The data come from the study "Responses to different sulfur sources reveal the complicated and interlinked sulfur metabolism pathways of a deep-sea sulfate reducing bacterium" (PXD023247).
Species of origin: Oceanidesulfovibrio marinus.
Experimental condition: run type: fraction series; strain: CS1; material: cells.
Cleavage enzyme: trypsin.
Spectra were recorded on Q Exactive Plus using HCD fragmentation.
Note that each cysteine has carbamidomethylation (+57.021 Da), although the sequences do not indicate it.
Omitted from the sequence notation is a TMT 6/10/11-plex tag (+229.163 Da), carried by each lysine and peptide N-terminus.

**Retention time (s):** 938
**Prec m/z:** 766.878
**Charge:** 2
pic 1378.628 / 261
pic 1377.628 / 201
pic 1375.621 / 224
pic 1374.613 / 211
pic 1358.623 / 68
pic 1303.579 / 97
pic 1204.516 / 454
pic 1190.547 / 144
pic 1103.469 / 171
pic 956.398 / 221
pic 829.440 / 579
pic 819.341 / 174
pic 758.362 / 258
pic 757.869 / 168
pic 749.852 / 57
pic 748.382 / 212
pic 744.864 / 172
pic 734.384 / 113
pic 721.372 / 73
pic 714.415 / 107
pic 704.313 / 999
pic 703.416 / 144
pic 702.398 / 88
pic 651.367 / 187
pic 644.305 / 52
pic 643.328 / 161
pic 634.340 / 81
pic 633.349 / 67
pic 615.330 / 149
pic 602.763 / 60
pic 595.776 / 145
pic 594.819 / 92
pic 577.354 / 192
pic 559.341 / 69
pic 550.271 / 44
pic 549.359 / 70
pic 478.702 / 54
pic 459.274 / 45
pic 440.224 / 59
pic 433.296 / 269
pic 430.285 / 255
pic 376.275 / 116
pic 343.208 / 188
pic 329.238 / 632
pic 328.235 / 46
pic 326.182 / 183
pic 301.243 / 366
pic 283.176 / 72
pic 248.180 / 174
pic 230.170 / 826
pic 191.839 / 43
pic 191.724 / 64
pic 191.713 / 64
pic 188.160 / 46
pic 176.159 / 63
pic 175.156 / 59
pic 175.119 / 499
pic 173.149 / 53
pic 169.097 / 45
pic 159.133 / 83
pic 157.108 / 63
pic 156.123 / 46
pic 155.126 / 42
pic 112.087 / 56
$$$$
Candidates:
1. VTFHDSCNPAR, probability 99%
Elemental formula: C62[13C]4H102N19[15N]O20S
Explained intensity: 65%
Backbone bonds with an ion: 8 of 10
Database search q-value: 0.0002
Neutral mass: 1531.741 Da
Residues whose order the peaks leave open: S6-N8
Peak identities:
112.087,R-NH3 immonium
157.108,y1-H2O
169.097,PA internal
175.119,y1
230.170,cleaved tag
301.243,a1
326.182,y3-NH3
329.238,b1
343.208,y3
430.285,b2
440.224,y4-NH3
478.702,y8++
549.359,a3
559.341,b3-H2O
577.354,b3
595.776,b8++
602.763,y10++
644.305,b9++
704.313,y6
714.415,b4
757.869,p-H2O++
758.362,p-NH3++
819.341,y7
829.440,b5
956.398,y8
1103.469,y9
1190.547,b8
1204.516,y10
1358.623,b10